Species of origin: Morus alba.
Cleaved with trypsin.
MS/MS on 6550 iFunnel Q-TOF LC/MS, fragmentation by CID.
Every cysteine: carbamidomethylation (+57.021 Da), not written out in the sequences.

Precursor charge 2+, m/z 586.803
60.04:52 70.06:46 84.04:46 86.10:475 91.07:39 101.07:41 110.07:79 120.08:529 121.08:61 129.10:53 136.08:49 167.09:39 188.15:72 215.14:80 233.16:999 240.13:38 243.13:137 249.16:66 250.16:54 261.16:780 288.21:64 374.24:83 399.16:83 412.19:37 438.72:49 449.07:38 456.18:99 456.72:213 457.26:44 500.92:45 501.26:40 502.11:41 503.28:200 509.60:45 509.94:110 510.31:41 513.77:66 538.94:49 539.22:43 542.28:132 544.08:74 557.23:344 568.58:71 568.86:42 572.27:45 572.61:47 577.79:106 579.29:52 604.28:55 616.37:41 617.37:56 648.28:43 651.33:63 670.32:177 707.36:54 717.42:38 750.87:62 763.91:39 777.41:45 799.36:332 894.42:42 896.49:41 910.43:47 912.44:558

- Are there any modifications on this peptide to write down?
  No, there is none to report.

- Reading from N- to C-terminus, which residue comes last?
  The residue is alanine (A).

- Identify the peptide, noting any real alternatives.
    FLIELTGHGDA [very strong]

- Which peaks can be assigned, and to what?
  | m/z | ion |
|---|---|
| 84.04 | E-H2O immonium |
| 86.10 | L/I immonium |
| 120.08 | F immonium |
| 121.08 | F immonium M+1 |
| 215.14 | internal LT |
| 233.16 | a2 |
| 261.16 | b2 |
| 374.24 | b3 |
| 399.16 | y4 |
| 456.18 | y5 |
| 456.72 | y9++ |
| 503.28 | b4 |
| 539.22 | y6-H2O |
| 542.28 | b10++ |
| 557.23 | y6 |
| 577.79 | precursor-H2O++ |
| 616.37 | b5 |
| 670.32 | y7 |
| 717.42 | b6 |
| 799.36 | y8 |
| 894.42 | y9-H2O |
| 912.44 | y9 |

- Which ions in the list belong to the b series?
  b2, b3, b4, b5, b6 and b10.